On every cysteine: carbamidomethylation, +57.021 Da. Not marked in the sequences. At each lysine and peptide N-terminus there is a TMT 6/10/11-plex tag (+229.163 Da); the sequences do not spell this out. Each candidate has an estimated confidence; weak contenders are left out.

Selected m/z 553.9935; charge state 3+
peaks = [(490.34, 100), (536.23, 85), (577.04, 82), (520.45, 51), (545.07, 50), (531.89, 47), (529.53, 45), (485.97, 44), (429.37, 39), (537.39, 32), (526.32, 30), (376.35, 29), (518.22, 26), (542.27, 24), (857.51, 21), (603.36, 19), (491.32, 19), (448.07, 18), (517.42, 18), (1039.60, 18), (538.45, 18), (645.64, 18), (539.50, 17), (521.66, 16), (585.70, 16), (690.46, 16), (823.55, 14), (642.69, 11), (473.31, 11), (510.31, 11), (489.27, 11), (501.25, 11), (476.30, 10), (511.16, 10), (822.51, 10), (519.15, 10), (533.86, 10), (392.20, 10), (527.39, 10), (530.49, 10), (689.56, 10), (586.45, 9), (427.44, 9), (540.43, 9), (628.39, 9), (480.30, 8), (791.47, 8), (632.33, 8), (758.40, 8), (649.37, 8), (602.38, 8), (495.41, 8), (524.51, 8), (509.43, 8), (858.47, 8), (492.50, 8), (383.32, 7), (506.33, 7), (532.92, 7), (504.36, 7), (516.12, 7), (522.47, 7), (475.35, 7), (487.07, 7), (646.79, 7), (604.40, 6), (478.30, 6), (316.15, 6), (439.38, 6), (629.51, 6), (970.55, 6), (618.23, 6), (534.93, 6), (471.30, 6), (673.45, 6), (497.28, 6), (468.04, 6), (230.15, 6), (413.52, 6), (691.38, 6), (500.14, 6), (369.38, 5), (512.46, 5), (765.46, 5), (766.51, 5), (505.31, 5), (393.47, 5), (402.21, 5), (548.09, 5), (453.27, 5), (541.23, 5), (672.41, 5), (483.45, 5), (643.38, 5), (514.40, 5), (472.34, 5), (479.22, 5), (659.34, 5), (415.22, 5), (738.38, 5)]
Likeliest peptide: DQVEGVLSINK
ID confidence: firm, 99%
Precursor error: -1.3 ppm | Share of listed intensity explained: 41% | Backbone bonds with an ion: 9 of 10 | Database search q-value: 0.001 | Protein: DnaJ homolog subfamily B member 14 (Dnajb14, Q149L6) | Residues: 95-105 | Measured neutral mass: 1658.959 Da
Fragment matches: y(1) at 376.35, y(2) at 490.34, y(3) at 603.36, y(4) at 690.46, y(7)^2+ at 480.30, y(8)^2+ at 545.07, b(2) at 473.31, b(5) at 758.40, b(6) at 857.51, b(6)^2+ at 429.37, b(7) at 970.55, b(7)^2+ at 485.97, b(8)^2+ at 529.53, y(4)-H2O at 672.41, b(8)-H2O at 1039.60, b(8)-H2O^2+ at 520.45, b(9)-H2O^2+ at 577.04, y(2) iso1 at 491.32, y(3) iso1 at 604.40, y(4) iso1 at 691.38, b(6) iso1 at 858.47

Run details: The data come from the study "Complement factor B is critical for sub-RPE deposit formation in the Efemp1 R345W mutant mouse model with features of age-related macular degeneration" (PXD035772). Species: Mus musculus. The peptides result from digestion with trypsin. Acquisition details: instrument Orbitrap Fusion Lumos, fragmentation CID. Fragment m/z values are accurate only to about 0.5.